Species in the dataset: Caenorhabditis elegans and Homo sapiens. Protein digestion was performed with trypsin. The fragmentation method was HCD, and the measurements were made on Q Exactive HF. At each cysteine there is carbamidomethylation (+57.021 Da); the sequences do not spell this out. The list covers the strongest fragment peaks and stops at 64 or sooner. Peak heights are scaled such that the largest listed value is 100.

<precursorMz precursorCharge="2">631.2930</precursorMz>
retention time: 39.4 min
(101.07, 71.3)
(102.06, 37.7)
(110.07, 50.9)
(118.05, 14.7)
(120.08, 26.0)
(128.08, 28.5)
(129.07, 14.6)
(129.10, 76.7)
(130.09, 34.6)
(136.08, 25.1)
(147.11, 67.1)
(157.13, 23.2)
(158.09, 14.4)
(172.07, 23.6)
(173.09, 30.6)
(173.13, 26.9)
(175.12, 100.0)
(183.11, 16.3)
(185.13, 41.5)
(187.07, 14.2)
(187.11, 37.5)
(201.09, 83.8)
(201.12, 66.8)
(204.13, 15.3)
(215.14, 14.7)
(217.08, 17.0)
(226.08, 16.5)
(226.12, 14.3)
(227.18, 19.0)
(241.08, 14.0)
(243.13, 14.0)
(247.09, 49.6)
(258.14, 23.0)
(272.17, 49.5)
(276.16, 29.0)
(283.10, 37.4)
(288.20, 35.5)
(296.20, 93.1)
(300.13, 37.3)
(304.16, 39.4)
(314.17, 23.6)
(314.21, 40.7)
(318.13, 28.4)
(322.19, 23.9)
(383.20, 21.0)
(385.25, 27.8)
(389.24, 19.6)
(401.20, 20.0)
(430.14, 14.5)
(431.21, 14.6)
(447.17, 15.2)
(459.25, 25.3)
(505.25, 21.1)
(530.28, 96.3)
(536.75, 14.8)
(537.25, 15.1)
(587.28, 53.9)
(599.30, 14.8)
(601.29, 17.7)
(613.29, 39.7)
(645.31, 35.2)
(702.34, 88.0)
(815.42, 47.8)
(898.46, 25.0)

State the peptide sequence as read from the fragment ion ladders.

The uncharged mass of the precursor at m/z 631.2930 (2+) is 1260.571 Da.

y series read C-terminus first; origin at water plus a proton (19.018):
y1 175.12: +156.10 = R
y2 322.19: +147.07 = F
y3 459.25: +137.06 = H
y4 530.28: +71.03 = A
y5 645.31: +115.03 = tentatively D
y6 702.34: +57.03 = G
y7 815.42: +113.08 = L/I
Gap between the last y ion and the whole peptide (MH+): 446.16 = a gap that this step does not resolve

b-ion series, N-terminus onward, starting at 1.007 (a proton):
b2 172.07: +171.06 = a gap that could be G + N
b3 300.13: +128.06 = Q
b4 447.17: +147.04 = M(+15.99)

Partial sequence: <gap 171.06>QM(ox)LG<gap 115.03>AHFR. L stands for leucine or isoleucine, which have the same mass.

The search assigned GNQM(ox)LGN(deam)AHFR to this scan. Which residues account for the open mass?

GN accounts for the 171.06 gap (calc. 171.064).
N(deam) accounts for the 115.03 gap (calc. 115.027).
Total: 1260.567 Da calculated, 1260.571 Da from the precursor.

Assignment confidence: very strong, 99%
Peak assignments: 175.12 y1 | 530.28 y4 | 702.34 y6 | 101.07 imm Q | 110.07 imm H | 815.42 y7 | 283.10 b3-NH3 | 300.13 b3 | 645.31 y5 | 120.08 imm F | 459.25 y3 | 898.46 y8-CH4SO | 322.19 y2 | 172.07 b2 | 447.17 b4 | 537.25 y9-NH3^2 | 599.30 prec-CH4SO^2 | 430.14 b4-NH3 | 158.09 y1-NH3